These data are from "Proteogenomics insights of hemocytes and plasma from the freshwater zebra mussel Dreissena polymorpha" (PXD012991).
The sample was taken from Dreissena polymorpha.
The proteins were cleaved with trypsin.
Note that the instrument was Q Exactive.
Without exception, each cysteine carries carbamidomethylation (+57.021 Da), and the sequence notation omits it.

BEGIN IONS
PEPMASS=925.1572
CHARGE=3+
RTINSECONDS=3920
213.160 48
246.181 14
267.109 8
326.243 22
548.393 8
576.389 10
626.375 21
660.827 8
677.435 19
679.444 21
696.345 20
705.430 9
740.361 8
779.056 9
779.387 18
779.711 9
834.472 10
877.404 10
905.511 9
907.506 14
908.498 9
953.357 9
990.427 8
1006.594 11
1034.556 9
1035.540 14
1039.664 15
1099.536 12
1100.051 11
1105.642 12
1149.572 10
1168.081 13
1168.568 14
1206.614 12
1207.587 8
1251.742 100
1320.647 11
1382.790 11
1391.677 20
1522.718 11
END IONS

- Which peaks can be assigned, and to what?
  y2+: 246.181
y9+: 1039.664
y11+: 1251.742
y11++: 626.375
y12+: 1382.790
y20++: 1099.536
y21++: 1168.081
b2+: 213.160
b3+: 326.243
b5+: 576.389
b6+: 705.430
b7+: 834.472
b8+: 905.511
b9+: 1034.556
b10+: 1149.572
b11+: 1206.614
b12+: 1320.647
b12++: 660.827
b13+: 1391.677
b13++: 696.345
b14+: 1522.718
a5+: 548.393
a6+: 677.435
internal HE: 267.109

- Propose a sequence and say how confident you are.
  LVILHEEAEDGNAMPDLSRPIQVVK 99%

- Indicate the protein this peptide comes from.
  Vinculin (DPMN_012852, A0A9D4N7T8), residues 4 to 28.